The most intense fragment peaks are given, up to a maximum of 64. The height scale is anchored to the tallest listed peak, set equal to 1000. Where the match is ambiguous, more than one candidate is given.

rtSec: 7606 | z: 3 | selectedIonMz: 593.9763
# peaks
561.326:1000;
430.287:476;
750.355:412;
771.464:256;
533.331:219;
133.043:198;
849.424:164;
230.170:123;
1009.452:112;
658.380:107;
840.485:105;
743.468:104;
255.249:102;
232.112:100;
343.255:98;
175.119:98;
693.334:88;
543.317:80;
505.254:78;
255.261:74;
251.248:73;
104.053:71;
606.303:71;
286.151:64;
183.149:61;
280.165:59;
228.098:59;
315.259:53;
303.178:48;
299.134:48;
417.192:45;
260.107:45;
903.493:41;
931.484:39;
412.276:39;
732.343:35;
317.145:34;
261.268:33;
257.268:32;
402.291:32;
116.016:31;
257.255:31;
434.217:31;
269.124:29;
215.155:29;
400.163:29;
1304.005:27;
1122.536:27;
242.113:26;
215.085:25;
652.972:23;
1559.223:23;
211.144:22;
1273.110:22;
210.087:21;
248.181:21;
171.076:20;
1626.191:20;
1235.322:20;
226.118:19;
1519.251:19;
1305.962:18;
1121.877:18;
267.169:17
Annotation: 561.326: b3, 430.287: b2, 750.355: y7, 771.464: b5, 533.331: a3, 133.043: Imm-C(cam), 849.424: y8, 230.170: whole tag, 1009.452: y9, 658.380: b4, 743.468: a5, 232.112: int(C(cam)V-CO), 343.255: b1, 175.119: y1, 693.334: y6, 543.317: b3-H2O, 505.254: y4, 104.053: Imm-M, 606.303: y5, 286.151: y2-NH3, 183.149: int(PL-CO), 315.259: a1, 303.178: y2, 417.192: y3-NH3, 260.107: int(C(cam)V), 903.493: a6, 931.484: b6, 412.276: b2-H2O, 732.343: y7-H2O, 317.145: int(GSTA), 402.291: a2, 434.217: y3, 1122.536: y10, 211.144: int(PL)
Likeliest peptide: (tmt)-LSMPLC(cam)VGSTAMQR [0.99]
Theoretical neutral mass: 1778.9044 Da
Mass error: +1.5 ppm
Backbone bonds with an ion: 13 of 13
Source protein: (S)-2-hydroxy-acid oxidase (A0A3Q2CDN7)
Residues whose order the peaks leave open: none

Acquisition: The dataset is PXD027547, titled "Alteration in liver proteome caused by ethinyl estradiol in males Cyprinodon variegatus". Origin (species): Cyprinodon variegatus. For digestion, trypsin was used. The experiment used LTQ Orbitrap Elite as its mass spectrometer.